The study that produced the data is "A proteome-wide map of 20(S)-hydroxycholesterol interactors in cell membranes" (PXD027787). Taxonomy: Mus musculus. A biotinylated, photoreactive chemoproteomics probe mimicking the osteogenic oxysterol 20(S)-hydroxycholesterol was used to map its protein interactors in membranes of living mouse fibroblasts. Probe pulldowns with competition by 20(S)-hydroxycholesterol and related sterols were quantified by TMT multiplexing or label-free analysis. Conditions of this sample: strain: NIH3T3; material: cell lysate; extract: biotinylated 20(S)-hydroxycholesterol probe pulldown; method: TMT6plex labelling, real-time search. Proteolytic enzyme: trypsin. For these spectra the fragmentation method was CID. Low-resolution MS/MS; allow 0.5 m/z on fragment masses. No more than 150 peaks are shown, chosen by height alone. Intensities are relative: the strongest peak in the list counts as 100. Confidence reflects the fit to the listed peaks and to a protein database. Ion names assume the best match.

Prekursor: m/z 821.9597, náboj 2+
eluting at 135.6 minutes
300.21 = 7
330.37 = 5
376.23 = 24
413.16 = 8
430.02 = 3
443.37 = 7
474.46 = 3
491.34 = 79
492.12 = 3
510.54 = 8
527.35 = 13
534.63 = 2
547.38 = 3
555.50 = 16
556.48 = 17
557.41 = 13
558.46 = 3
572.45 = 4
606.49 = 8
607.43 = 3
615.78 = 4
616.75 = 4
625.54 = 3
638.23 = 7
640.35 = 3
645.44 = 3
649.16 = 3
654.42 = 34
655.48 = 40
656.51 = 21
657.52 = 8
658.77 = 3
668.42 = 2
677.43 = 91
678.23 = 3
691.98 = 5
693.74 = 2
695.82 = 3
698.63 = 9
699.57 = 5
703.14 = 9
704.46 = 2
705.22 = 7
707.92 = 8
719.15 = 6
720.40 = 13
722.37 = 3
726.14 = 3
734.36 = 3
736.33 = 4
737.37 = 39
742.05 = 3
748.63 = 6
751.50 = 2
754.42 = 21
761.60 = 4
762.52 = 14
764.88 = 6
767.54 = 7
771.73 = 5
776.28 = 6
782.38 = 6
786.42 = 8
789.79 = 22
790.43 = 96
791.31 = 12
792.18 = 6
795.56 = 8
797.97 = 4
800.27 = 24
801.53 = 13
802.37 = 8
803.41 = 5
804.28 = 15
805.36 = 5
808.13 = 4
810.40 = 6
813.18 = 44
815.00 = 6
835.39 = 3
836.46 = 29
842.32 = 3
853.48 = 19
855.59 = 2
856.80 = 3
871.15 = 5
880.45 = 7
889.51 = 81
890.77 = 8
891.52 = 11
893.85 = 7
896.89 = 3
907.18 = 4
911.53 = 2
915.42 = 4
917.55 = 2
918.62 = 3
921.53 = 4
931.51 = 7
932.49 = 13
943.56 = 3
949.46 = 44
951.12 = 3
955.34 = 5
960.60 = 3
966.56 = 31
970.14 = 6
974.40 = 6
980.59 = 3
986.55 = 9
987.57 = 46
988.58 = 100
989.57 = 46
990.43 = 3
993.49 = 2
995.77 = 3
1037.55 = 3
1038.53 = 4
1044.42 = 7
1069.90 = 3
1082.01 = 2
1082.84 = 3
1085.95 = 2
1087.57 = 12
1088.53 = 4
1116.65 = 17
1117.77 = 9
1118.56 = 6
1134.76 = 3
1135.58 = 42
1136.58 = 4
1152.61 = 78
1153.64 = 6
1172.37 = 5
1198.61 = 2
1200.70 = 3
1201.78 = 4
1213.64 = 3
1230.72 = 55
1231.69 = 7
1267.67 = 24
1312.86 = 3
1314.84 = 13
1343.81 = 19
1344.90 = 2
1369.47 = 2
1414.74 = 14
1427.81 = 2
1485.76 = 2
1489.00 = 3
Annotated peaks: 376.23 y1 +K[TMT6plex], 491.34 y2 +D, 677.43 y3 +W, 790.43 y4 +L, 889.51 y5 +V, 988.58 y6 +V, 1116.65 y7 +Q, 1230.72 y8 +N, 1343.81 y9 +L, 1414.74 y10 +A, 707.92 y10 2+, 300.21 b3 +NNA, 413.16 b4 +L, 527.35 b5 +N, 655.48 b6 +Q, 754.42 b7 +V, 853.48 b8 +V, 966.56 b9 +L, 1152.61 b10 +W, 1267.67 b11 +D, 737.37 b7-NH3, 836.46 b8-NH3, 1135.58 b10-NH3, 813.18 precursor-H2O 2+, 656.51 b6 iso1, 791.31 y4 iso1, 989.57 y6 iso1, 1117.77 y7 iso1, 1136.58 b10-NH3 iso1, 1153.64 b10 iso1, 1231.69 y8 iso1, 1344.90 y9 iso1
Leading candidate: NNALNQVVLWDK[TMT6plex]
Reliability: very strong, 99%
Alternative assignments: none
Precursor error: +0.4 ppm
Share of listed intensity explained: 59%
Taxon: Mus musculus
Observed mass: 1641.905 Da
Order not fixed by the main ion series: none